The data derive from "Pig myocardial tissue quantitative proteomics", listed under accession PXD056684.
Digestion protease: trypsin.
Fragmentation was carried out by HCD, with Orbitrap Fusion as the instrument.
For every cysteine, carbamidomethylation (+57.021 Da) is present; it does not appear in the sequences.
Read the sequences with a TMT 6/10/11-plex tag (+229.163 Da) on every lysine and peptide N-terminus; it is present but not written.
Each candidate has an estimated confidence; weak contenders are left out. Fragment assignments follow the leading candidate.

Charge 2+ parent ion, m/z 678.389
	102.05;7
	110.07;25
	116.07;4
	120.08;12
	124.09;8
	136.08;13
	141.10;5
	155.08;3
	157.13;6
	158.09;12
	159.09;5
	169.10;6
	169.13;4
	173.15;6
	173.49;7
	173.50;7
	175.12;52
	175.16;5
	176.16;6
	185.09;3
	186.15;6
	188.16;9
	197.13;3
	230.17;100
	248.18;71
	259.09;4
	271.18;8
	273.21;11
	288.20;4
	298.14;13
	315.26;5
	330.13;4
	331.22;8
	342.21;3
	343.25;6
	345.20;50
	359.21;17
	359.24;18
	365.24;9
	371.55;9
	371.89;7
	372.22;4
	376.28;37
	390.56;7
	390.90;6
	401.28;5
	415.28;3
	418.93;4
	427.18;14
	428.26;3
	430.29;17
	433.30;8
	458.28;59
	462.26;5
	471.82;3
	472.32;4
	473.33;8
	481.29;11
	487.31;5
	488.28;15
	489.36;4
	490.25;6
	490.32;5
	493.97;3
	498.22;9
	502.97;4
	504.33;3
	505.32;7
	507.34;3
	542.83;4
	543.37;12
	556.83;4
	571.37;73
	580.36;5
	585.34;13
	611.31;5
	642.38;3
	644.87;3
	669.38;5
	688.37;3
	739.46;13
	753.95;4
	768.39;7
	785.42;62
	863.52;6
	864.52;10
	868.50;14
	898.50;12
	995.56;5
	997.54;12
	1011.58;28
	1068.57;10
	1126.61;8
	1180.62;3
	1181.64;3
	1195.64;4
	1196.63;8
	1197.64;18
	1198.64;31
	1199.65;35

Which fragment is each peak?
Imm-E at 102.05 | y1-NH3 at 158.09 | y1 at 175.12 | whole tag at 230.17 | y2-NH3 at 271.18 | y2 at 288.20 | PAE internal at 298.14 | AEE internal at 330.13 | y3-NH3 at 342.21 | b1 at 345.20 | y3 at 359.24 | PAEE internal at 427.18 | a2 at 430.29 | b2 at 458.28 | y4 at 488.28 | PAEEA internal at 498.22 | a3 at 543.37 | b3 at 571.37 | PAEEAL internal at 611.31 | precursor-H2O 2+ at 669.38 | y6 at 688.37 | b5 at 739.46 | y7-NH3 at 768.39 | y7 at 785.42 | b6 at 868.50 | y8 at 898.50 | b7 at 997.54 | y9 at 1011.58 | b8 at 1068.57

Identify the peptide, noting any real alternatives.
DLIPAEEALR 99%

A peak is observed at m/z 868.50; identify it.
The identity of the m/z 868.50 peak is b6: the first 6 residues (DLIPAE), charge 1+.